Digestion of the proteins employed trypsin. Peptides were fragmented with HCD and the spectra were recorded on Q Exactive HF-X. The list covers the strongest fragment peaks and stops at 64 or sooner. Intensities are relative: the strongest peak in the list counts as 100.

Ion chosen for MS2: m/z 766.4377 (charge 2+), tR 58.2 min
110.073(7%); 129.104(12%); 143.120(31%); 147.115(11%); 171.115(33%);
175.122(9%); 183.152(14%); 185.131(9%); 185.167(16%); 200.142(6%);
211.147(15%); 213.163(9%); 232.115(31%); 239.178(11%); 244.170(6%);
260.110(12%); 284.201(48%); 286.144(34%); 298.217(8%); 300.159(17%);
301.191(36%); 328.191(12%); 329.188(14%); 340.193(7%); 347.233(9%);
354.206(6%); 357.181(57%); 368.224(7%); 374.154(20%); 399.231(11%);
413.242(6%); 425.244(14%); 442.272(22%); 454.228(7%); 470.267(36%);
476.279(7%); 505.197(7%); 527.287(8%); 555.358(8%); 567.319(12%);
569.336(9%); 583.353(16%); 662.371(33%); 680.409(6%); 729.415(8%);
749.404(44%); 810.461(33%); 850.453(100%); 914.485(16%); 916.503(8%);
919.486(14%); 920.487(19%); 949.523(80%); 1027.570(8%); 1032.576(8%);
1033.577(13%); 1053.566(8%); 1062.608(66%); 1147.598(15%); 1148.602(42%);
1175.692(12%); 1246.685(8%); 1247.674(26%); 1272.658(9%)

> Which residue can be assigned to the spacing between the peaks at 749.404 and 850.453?
The spacing comes out at 101.049. That corresponds to threonine (T), residue mass 101.048.

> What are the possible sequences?
GLDALLVTSPYNLR
Estimated confidence: near certain, 99%

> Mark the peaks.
{"143.120": "a2", "171.115": "b2", "175.122": "y1", "185.131": "AL internal", "185.167": "LV-CO internal", "213.163": "LV internal", "286.144": "b3", "298.217": "ALL internal", "300.159": "LDA internal", "329.188": "a4", "357.181": "b4", "413.242": "LDAL internal", "442.272": "a5", "470.267": "b5", "555.358": "a6", "583.353": "b6", "662.371": "y5", "729.415": "y13-NH3++", "749.404": "y6", "850.453": "y7", "949.523": "y8", "1062.608": "y9", "1175.692": "y10"}
Probably mixed in: C(cam)VNMIADLWNAPK/2 at m/z 766.38, with y1 147.115, y2 244.170, b2 260.110, b3 374.154, b4 505.197, y8 914.485, y9 1027.570, y11 1272.658